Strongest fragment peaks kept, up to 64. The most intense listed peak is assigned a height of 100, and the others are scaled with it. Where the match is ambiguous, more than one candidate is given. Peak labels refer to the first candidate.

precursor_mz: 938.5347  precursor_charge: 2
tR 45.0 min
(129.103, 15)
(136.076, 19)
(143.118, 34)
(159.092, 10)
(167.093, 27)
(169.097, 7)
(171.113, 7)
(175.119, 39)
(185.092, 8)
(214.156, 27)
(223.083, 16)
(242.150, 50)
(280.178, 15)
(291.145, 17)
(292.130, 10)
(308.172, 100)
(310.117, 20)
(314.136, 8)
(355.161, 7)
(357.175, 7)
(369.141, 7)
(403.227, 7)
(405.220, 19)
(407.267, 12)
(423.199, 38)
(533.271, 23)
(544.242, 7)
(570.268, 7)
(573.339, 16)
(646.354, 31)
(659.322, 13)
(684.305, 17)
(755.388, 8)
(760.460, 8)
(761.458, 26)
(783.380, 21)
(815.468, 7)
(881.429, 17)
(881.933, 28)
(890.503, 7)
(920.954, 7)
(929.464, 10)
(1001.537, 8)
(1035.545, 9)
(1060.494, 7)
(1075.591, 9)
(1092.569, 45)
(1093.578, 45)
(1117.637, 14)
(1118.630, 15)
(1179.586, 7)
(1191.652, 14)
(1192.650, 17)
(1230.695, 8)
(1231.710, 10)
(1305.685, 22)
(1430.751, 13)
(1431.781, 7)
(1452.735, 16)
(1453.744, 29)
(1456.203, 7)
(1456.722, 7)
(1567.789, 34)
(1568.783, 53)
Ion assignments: 242.150 (b2), 143.118 (a1), 646.354 (b5), 214.156 (a2), 761.458 (y7), 533.271 (b4), 405.220 (b3), 136.076 (immonium Y), 129.103 (y1-H2O), 1117.637 (y10), 407.267 (y3), 314.136 (int. EPS), 1230.695 (y11), 1001.537 (y9-NH3), 355.161 (int. QEP), 890.503 (y8), 357.175 (int. VQE), 171.113 (b1)
Putative peptide: [Carbamidomethyl]-IAYQLLVQEPSAVFIK (0.90)
Calculated monoisotopic mass: 1875.0506 Da
Explained intensity: 27%
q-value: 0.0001

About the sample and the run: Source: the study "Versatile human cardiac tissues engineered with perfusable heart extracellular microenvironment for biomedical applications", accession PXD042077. The sample was obtained from Sus scrofa domesticus. Conditions of this sample: material: decellularized heart extracellular matrix hydrogel. Proteolytic enzyme: trypsin. Mass spectrometer Q Exactive HF, fragmentation HCD.